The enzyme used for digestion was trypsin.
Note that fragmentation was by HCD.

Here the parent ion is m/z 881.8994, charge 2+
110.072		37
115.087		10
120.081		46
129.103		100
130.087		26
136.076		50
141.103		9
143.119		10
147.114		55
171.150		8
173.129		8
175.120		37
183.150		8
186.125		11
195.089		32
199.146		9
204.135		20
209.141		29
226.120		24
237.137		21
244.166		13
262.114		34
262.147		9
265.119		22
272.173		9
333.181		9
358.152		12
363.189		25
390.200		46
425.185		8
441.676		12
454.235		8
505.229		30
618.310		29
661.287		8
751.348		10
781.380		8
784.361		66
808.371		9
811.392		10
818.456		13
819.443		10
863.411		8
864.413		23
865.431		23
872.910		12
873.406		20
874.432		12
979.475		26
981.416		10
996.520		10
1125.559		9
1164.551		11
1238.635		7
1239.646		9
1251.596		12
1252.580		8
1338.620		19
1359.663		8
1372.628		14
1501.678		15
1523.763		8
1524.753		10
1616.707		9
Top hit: FNYSSGQPAPESITDK and a sodium ion in place of a proton (+21.982 Da), position not fixed by the fragments - 0.90
Measured neutral mass: 1761.784 Da
Annotation: {"imm(F)": 120.081, "y1-H2O": 129.103, "y1-NH3": 130.087, "imm(Y)": 136.076, "y1": 147.114, "y3": 363.189, "b3": 425.185, "y14(2+)": 751.348, "y15(2+)": 808.371, "y7": 811.392, "y8-H2O": 864.413, "p-H2O(2+)": 872.910, "p-H2O(2+) M+1": 873.406, "y9": 979.475, "y11": 1164.551, "y12": 1251.596, "y13": 1338.620, "b14": 1501.678, "b15": 1616.707}